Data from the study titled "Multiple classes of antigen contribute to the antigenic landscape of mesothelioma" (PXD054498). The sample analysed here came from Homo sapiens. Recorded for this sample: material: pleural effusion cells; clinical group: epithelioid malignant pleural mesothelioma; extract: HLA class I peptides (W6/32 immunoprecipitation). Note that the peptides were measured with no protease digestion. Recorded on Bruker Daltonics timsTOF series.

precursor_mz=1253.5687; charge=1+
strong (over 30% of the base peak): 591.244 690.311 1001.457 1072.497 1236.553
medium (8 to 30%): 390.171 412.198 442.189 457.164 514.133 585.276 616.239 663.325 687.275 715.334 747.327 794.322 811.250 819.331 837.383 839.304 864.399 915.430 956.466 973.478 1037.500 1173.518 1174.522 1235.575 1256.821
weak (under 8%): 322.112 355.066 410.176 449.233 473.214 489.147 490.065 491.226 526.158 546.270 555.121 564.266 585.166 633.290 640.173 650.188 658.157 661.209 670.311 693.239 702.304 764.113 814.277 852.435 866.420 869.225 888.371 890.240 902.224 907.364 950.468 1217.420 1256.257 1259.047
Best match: SESLFVSNHAY
Reliability: very strong
Modified residues: none | Chemical formula: C56H80N14O19 | Calculated monoisotopic mass: 1252.5724 Da | Error: -8.8 ppm | Explained intensity: 51% | Bond coverage: 8 of 10 | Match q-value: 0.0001 | Organism: Homo sapiens | Neutral mass: 1252.561 Da
Peak annotations:
390.171 → y3
410.176 → internal-SNHA
564.266 → b5
591.244 → y5
663.325 → b6
690.311 → y6
837.383 → y7
864.399 → b8
950.468 → y8
1001.457 → b9
1037.500 → y9
1072.497 → b10
1235.575 → p-18
1236.553 → p-17